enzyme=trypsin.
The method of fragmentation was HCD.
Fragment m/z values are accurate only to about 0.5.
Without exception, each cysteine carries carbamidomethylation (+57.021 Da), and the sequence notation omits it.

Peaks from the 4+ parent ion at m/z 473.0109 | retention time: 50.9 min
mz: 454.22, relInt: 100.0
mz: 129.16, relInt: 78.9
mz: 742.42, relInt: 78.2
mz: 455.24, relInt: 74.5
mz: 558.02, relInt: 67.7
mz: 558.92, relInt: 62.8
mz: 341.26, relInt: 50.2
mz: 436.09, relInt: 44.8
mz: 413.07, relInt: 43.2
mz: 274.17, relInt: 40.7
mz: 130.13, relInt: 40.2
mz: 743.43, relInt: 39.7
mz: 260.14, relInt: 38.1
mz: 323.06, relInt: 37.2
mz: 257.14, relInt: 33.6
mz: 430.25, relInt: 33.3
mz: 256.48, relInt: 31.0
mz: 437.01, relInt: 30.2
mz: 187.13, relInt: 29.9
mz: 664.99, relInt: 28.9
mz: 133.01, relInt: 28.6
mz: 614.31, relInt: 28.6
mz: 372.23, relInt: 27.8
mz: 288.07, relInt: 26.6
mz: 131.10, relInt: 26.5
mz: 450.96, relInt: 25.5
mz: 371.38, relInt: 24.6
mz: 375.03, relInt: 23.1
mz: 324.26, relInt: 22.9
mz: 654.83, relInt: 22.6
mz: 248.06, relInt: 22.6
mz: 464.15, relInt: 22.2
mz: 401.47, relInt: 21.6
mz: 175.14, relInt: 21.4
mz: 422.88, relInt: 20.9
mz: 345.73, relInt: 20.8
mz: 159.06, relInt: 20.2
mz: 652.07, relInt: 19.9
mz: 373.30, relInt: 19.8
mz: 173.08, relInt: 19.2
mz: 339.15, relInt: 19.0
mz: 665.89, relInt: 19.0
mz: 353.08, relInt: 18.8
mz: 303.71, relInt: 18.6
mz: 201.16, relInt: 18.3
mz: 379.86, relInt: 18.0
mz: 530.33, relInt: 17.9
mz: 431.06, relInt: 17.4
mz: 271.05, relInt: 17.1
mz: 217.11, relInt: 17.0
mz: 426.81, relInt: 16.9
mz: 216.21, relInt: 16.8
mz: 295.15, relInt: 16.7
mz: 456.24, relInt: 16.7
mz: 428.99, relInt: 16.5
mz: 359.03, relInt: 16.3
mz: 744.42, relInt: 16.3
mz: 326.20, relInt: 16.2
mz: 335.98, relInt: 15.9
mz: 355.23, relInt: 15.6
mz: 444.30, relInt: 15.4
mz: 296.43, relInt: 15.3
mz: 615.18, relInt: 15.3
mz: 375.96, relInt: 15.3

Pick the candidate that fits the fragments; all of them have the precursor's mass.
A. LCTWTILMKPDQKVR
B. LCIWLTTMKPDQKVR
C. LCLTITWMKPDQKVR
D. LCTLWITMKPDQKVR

Final answer: A, LCTWTILMKPDQKVR. Series b and y, matched ions: 16 for A, 12 for B, 12 for C and 12 for D.

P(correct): 99%
Peaks accounted for: {"159.06": "imm(W)", "175.14": "y1", "274.17": "y2 or b2", "375.03": "b3", "436.09": "y7 2+", "530.33": "y4", "558.02": "y9 2+", "664.99": "y11 2+", "742.42": "y6", "743.43": "y6 13C"}